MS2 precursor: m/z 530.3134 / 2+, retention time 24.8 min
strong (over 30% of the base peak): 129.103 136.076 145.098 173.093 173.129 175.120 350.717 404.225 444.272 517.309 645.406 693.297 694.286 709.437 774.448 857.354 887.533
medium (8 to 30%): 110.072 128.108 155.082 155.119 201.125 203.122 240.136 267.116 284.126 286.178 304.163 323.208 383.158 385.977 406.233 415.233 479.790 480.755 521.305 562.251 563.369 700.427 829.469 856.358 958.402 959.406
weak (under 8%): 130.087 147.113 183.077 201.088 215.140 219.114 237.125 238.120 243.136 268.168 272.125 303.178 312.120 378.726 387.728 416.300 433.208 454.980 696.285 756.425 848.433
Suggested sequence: TAIEKITQR
ID confidence: high, 99%
PTMs: none
Molecular formula: C45H82N14O15
Share of listed intensity explained: 41%
Bond coverage: 8 of 8
Protein's organism: Homo sapiens
Precursor neutral mass: 1058.612 Da
Interpreted peaks:
  145.098 a2+
  155.082 b2-H2O+
  173.093 b2+
  175.120 y1+
  215.140 int IT
  243.136 int IE
  268.168 b3-H2O+
  286.178 b3+
  303.178 y2+
  323.208 y5++
  378.726 y6-H2O++
  387.728 y6++
  404.225 y3+
  444.272 y7++
  479.790 y8++
  517.309 y4+
  521.305 precursor-H2O++
  645.406 y5+
  774.448 y6+
  887.533 y7+

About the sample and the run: Species sampled: Homo sapiens. The peptides result from digestion with trypsin. Fragmented using HCD.